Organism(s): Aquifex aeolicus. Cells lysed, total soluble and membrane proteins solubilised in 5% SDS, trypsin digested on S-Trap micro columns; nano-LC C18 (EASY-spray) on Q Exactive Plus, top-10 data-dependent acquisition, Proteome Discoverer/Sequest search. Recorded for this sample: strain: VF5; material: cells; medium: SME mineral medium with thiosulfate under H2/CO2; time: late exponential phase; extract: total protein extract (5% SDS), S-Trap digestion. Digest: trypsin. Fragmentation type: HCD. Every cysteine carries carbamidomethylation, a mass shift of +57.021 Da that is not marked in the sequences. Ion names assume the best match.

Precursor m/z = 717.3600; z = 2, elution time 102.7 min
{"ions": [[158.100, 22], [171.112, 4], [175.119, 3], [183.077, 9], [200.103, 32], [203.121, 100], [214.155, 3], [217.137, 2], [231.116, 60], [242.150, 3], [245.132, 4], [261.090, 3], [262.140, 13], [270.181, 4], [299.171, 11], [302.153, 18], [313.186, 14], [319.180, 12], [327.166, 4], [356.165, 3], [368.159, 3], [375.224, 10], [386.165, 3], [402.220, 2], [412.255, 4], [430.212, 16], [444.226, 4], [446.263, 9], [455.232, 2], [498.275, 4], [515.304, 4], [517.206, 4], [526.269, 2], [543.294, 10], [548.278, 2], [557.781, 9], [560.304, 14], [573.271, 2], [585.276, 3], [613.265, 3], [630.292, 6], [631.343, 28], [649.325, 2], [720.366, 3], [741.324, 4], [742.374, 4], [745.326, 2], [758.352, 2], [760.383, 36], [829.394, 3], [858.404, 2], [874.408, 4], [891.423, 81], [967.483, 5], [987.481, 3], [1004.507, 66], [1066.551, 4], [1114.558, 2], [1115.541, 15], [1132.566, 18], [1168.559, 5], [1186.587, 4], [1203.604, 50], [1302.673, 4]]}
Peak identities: {"262.140": "y2+ +DK", "375.224": "y3+ +L", "446.263": "y4+ +A", "560.304": "y5+ +N", "631.343": "y6+ +A", "760.383": "y7+ +E", "891.423": "y8+ +M", "1004.507": "y9+ +L", "1132.566": "y10+ +Q", "1203.604": "y11+ +A", "1302.673": "y12+ +V", "231.116": "b2+ +MV", "302.153": "b3+ +A", "430.212": "b4+ +Q", "543.294": "b5+ +L", "874.408": "b8+ +MEA", "742.374": "y7-H2O+", "987.481": "y9-NH3+", "1114.558": "y10-H2O+", "1115.541": "y10-NH3+", "557.781": "y10-H2O++", "1186.587": "y11-NH3+", "526.269": "b5-NH3+", "203.121": "a2+", "402.220": "a4+", "515.304": "a5+", "171.112": "int VA", "200.103": "int AQ", "214.155": "int QL-CO", "217.137": "int LM-CO", "242.150": "int QL", "245.132": "int LM", "261.090": "int ME", "299.171": "int VAQ", "313.186": "int AQL", "386.165": "int EANA", "412.255": "int VAQL", "444.226": "int AQLM"}
Interpretation: MVAQLMEANALDK
Confidence: 99%
Precursor mass error: +0.0 ppm | Share of listed intensity explained: 85% | Species: Aquifex aeolicus | Precursor neutral mass: 1432.705 Da